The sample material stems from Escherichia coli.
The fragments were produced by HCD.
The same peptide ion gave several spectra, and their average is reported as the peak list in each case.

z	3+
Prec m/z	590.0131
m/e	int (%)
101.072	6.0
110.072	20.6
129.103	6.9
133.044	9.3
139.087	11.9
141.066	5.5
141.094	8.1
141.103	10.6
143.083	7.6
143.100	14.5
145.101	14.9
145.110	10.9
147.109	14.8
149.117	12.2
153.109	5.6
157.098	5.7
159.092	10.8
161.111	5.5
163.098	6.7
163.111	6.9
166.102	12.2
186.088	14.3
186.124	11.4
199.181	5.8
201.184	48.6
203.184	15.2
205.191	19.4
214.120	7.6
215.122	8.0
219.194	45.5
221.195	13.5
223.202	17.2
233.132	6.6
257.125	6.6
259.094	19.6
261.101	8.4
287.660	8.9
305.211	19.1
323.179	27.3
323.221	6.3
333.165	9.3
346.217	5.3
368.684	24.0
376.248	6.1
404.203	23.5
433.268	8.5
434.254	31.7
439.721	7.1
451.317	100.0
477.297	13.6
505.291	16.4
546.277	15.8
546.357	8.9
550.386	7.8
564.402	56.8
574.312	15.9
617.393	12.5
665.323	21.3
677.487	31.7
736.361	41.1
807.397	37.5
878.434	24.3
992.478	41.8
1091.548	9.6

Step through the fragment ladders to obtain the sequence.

Charge 3+ and m/z 590.0131 put the neutral mass of the precursor at 1767.017 Da.

y ladder (C-terminus first), start = water + proton (19.018):
y1 451.317: +432.299 = K(+304.21)
y2 564.402: +113.085 = L/I
y3 677.487: +113.085 = L/I
MH+ - last y ion: 1090.54 = a gap that this step does not resolve

b ladder (N-terminus first), start = proton (1.007):
b1 434.254: +433.247 = E with the terminal +304.21
b2 505.291: +71.037 = A
b ion 665.323: +160.032 = a gap, perhaps C + G
b ion 736.361: +71.038 = A
b ion 807.397: +71.036 = A
b ion 878.434: +71.037 = A
b ion 992.478: +114.044 = N
b ion 1091.548: +99.070 = V
Spacing between the final b ion and MH+ minus water: 658.47 = a gap that this step does not resolve

These singly charged ions give only part of the sequence: (+304.21)-EA(160.032 Da)AAANVLLK(+304.21). Read L as L or I.

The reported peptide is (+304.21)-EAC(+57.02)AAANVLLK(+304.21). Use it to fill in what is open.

C(+57.02) weighs 160.031, for the gap of 160.032.
Calculated mass 1767.017 Da; observed 1767.017 Da.

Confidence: near certain
Peak annotations: 451.317 is y1; 564.402 is y2; 677.487 is y3; 434.254 is b1; 505.291 is b2; 665.323 is b3; 736.361 is b4; 807.397 is b5; 878.434 is b6; 992.478 is b7; 1091.548 is b8; 477.297 is a2; 214.120 is int AAA; 257.125 is int AAN; 133.044 is imm(C(cam)); 305.211 is intact tag